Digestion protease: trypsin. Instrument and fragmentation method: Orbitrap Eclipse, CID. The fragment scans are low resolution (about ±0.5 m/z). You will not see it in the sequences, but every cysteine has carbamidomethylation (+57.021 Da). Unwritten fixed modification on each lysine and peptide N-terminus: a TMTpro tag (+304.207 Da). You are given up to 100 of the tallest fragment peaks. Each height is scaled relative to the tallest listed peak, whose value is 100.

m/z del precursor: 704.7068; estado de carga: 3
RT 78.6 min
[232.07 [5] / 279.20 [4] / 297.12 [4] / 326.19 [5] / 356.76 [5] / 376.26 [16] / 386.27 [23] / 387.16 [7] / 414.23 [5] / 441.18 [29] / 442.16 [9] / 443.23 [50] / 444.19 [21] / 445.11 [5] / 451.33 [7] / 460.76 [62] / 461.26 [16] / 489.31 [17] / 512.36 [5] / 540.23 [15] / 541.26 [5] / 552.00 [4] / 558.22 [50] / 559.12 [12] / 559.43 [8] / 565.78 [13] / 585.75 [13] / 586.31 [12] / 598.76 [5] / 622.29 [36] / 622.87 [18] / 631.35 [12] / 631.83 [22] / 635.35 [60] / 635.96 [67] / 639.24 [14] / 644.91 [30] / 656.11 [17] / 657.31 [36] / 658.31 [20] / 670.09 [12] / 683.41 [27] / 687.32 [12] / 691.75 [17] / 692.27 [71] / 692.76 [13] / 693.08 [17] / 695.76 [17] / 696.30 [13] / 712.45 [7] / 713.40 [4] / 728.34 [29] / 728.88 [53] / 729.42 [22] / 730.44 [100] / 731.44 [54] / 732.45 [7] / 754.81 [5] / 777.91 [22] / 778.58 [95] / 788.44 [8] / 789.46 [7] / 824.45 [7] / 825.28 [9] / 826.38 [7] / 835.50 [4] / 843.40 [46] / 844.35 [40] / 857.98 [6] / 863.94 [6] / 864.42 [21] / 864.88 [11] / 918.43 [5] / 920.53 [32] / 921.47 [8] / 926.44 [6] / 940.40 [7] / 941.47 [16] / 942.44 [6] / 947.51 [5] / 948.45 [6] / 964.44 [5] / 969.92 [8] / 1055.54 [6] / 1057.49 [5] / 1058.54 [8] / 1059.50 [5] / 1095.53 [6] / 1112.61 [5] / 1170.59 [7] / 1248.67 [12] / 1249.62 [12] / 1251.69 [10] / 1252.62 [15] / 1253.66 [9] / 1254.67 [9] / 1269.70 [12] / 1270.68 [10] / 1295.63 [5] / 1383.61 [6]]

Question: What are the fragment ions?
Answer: y2+ = 232.07, b1+ = 376.26, y4+ = 386.27, y4+ iso1 = 387.16, y5+ = 443.23, y6-H2O+ = 540.23, y6+ = 558.22, y6+ iso1 = 559.12, b9++ = 585.75, b4+ = 631.35, b10++ = 635.35, y7-H2O+ = 639.24, y7+ = 657.31, y7+ iso1 = 658.31, y13++ = 692.27, b5-H2O+ = 712.45, b11++ = 728.88, b5+ = 730.44, b5+ iso1 = 731.44, b12++ = 777.91, b13++ = 835.50, y8+ = 843.40, b14++ = 864.42, b7+ = 926.44, b16++ = 941.47, b8+ = 1055.54, y10+ = 1057.49, b9+ = 1170.59, b10-H2O+ = 1251.69, b10+ = 1269.70, b10+ iso1 = 1270.68

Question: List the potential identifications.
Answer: APASVPVEDVWVDGPGGR (near certain, 99%)